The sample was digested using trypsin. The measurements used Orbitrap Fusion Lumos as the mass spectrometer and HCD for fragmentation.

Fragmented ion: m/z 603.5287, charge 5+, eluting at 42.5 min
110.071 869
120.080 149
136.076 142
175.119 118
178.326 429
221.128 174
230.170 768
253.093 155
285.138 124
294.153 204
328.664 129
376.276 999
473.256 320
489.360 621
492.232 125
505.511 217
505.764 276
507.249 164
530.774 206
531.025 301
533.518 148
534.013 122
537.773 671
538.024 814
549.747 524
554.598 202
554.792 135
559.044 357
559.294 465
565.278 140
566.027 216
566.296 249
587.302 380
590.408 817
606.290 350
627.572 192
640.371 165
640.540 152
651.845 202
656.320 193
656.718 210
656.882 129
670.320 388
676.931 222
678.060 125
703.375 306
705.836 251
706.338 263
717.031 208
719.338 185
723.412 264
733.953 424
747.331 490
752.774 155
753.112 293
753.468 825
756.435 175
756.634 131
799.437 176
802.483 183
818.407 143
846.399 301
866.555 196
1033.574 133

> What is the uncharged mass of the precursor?
First m/z − 1.00728, then × 5: 3012.607 Da.

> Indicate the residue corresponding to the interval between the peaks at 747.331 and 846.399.
It works out to 99.068, which fits valine (V) (residue mass 99.068).

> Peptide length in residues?
Residues: 19.

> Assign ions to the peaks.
{"110.07": "Imm-H", "136.08": "Imm-Y", "230.17": "tag ion", "253.09": "int HD", "376.28": "y1", "473.26": "b2", "489.36": "y2", "492.23": "b6++", "507.25": "int EIYT", "549.75": "b7++", "554.60": "b12+++", "587.30": "b3", "590.41": "y3", "606.29": "b8++", "670.32": "b9++", "676.93": "y7++", "705.84": "b10++", "706.34": "b10++ iso1", "719.34": "a4", "723.41": "y14+++", "733.95": "y8++", "747.33": "b4", "753.47": "y4", "756.44": "y15+++", "802.48": "y9++", "818.41": "a5", "846.40": "b5", "866.56": "y5"}

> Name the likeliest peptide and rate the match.
(+229.16)-QDNC(+57.02)VHDLQAHNK(+229.16)EIYTIK(+229.16) [0.99]

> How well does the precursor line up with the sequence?
+0.4 ppm, based on a calculated m/z of 603.5285.

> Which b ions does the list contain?
b2, b3, b4, b5, b6, b7, b8, b9, b10 and b12.

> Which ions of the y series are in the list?
y1, y2, y3, y4, y5, y7, y8, y9, y14 and y15.

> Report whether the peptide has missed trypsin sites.
Number missed: 1, directly after K13.